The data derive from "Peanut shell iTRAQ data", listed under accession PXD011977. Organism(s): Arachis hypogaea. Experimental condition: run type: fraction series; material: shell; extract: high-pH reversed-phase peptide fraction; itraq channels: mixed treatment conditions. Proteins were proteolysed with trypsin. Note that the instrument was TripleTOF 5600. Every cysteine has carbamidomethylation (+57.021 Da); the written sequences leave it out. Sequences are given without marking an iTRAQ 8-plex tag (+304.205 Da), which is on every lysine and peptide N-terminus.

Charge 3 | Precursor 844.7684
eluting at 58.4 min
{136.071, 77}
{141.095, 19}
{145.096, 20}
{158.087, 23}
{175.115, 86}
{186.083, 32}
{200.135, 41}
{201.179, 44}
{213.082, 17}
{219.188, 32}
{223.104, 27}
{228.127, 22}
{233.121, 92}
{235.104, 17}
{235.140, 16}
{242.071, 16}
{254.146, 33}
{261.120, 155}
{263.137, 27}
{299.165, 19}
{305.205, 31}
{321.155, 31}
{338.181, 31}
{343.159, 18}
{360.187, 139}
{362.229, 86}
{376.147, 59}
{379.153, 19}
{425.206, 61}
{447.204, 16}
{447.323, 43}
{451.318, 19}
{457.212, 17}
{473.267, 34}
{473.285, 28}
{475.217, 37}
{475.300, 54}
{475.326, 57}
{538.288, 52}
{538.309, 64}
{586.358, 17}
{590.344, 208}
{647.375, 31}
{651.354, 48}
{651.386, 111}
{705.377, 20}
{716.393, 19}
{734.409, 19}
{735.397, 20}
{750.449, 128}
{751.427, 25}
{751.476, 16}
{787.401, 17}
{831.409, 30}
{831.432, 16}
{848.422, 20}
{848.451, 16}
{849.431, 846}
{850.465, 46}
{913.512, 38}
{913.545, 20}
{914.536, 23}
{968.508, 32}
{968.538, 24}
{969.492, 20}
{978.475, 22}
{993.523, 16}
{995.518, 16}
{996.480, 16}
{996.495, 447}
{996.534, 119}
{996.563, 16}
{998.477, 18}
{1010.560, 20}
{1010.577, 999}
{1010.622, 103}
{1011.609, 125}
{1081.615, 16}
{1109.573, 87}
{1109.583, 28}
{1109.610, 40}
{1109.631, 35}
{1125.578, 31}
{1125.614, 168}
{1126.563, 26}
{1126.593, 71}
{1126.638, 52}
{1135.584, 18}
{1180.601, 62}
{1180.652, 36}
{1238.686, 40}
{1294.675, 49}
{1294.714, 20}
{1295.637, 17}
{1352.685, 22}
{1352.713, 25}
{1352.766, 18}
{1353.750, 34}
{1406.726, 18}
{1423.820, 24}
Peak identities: 338.181 (y(2) +YR), 538.309 (y(4) +LS), 651.386 (y(5) +I), 750.449 (y(6) +V), 913.512 (y(7) +Y), 1010.560 (y(8) +P), 1125.578 (y(9) +D), 1238.686 (y(10) +I), 1352.713 (y(11) +N), 362.229 (b(1) +G), 475.326 (b(2) +L), 590.344 (b(3) +D), 647.375 (b(4) +G), 734.409 (b(5) +S), 849.431 (b(6) +D), 996.495 (b(7) +F), 1109.573 (b(8) +L), 1180.601 (b(9) +A), 1294.675 (b(10) +N), 321.155 (y(2)-NH3), 993.523 (y(8)-NH3), 1406.726 (y(12)-NH3), 716.393 (b(5)-H2O), 831.409 (b(6)-H2O), 978.475 (b(7)-H2O), 447.323 (a(2)), 263.137 (internal-YV), 343.159 (internal-NID), 376.147 (internal-DPY), 475.217 (internal-DPYV), 586.358 (internal-PYVIL)
Proposed sequence: GLDGSDFLANIDPYVILSYR, very high
PTMs: only the fixed ones; Molecular formula: C109[13C]7H178N27[15N]O35; Theoretical neutral mass: 2531.3215 Da; Matched intensity: 43%; Order not shown by the fragments: L17-S18, Y19-R20